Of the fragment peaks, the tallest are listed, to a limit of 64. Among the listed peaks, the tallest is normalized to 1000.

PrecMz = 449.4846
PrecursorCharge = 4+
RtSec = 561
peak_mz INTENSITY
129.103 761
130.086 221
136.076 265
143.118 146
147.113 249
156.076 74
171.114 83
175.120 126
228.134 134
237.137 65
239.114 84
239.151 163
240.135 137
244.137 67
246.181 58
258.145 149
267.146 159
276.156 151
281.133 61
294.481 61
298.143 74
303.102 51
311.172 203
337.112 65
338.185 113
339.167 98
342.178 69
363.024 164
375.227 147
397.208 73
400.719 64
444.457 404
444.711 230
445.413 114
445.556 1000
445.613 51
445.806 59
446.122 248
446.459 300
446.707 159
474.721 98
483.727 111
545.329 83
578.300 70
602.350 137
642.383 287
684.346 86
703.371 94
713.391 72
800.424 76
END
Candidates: {"HTKPNPM[+15.9949]SGVQGGIVEK": "99%"}
Mods: oxidation on M7 | Calculated mass: 1793.9094 Da | Bonds covered: 9 of 16 | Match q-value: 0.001 | Measured neutral mass: 1793.909 Da | Order not shown by the fragments: H1-T2, K3-N5, M7-G9, V10-Q11, G13-I14
Marked peaks: 129.103 = y1-H2O | 130.086 = y1-NH3 | 147.113 = y1 | 228.134 = int GGI | 239.114 = b2 | 258.145 = y2-H2O | 276.156 = y2 | 338.185 = b6^2+ | 342.178 = int GVQG | 375.227 = y3 | 446.707 = b8-NH3^2+ | 474.721 = b9-H2O^2+ | 483.727 = b9^2+ | 545.329 = y5 | 578.300 = b5 | 602.350 = y6

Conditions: Cleavage enzyme: trypsin. Instrument: Q Exactive (fragmentation by HCD).